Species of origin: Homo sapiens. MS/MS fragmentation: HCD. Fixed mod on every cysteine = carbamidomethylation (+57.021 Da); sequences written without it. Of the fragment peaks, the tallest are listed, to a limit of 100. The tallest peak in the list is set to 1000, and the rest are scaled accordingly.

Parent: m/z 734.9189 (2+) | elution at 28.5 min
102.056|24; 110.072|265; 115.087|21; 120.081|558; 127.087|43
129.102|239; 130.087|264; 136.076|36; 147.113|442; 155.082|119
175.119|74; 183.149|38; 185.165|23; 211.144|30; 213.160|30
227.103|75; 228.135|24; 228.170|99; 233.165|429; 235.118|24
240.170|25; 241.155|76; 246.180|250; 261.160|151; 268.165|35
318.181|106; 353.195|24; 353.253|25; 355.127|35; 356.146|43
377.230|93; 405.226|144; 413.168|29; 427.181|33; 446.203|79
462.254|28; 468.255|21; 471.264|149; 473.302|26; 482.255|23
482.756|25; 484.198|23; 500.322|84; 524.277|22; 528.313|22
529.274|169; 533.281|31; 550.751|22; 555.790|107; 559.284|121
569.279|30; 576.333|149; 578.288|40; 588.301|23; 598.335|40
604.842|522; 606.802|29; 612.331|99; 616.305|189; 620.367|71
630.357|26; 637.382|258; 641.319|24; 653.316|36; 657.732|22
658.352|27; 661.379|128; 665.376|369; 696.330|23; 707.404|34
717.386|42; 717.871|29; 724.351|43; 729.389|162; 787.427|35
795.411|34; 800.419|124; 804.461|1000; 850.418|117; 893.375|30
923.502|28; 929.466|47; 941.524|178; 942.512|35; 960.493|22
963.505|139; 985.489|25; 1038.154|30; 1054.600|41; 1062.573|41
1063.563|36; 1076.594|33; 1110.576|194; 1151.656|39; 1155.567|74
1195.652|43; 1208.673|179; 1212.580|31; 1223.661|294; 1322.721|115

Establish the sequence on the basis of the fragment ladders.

Taking the precursor at m/z 734.9189 with its charge of 2+, we get a neutral mass of 1467.823 Da.

In the y series, reading runs from the C-terminus and begins at water plus a proton (19.018):
y1 147.113: +128.095 = K
y2 246.180: +99.067 = V
y4 473.302: +227.122 = a gap that may be A + R, or L/I + N, or Q + V (this step gives no order)
y5 620.367: +147.065 = F
y6 707.404: +87.037 = S
y7 804.461: +97.057 = P
y8 941.524: +137.063 = H
y9 1054.600: +113.076 = L/I
y10 1151.656: +97.056 = P
y11 1208.673: +57.017 = G
Remainder from the last y ion to MH+: 260.16 = a gap that may be F + L/I (this step gives no order)

b series from the N-terminal end, starting value H+ (1.007):
b2 261.160: +260.153 = a gap that may be F + L/I (this step gives no order)
b3 318.181: +57.021 = G
b5 528.313: +210.132 = a gap that may be L/I + P (this step gives no order)
b6 665.376: +137.063 = H
b ion 1110.576: +445.200 = unidentified residues
b ion 1223.661: +113.085 = L/I
b ion 1322.721: +99.060 = V
What remains between the final b ion and the whole peptide (MH+, less water)? 128.10 = K

From b 1110.576, y 473.302 and the neutral mass: 114.04 = N

Result: (260.153 Da)GPLHPSFNLVK, incomplete where a mass is shown. Leu and Ile weigh the same, so both are written L.

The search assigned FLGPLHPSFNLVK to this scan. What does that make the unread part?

260.153 = FL (calculated 260.152)
The whole peptide comes to 1467.824 Da, against 1467.823 measured.

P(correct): 99%
Fragment matches: 110.072 [imm. H], 120.081 [imm. F], 127.087 [internal GP-CO], 129.102 [y1-H2O], 130.087 [y1-NH3], 147.113 [y1], 155.082 [internal GP], 183.149 [internal PL-CO], 185.165 [internal LV-CO], 211.144 [internal PL], 213.160 [internal LV], 228.135 [internal NL], 228.170 [y2-H2O], 233.165 [a2], 235.118 [internal HP], 246.180 [y2], 261.160 [b2], 268.165 [internal LGP], 318.181 [b3], 405.226 [internal GPLH], 446.203 [internal PSFN], 462.254 [y8-H2O^2], 471.264 [y8^2], 473.302 [y4], 500.322 [a5], 528.313 [b5], 555.790 [b10^2], 559.284 [internal PSFNL], 576.333 [y10^2], 604.842 [y11^2], 612.331 [b11^2], 620.367 [y5], 637.382 [a6], 658.352 [internal PSFNLV], 661.379 [y12^2], 665.376 [b6], 707.404 [y6], 787.427 [y7-NH3], 804.461 [y7], 923.502 [y8-H2O], 941.524 [y8], 1054.600 [y9], 1110.576 [b10], 1151.656 [y10], 1208.673 [y11], 1223.661 [b11], 1322.721 [b12]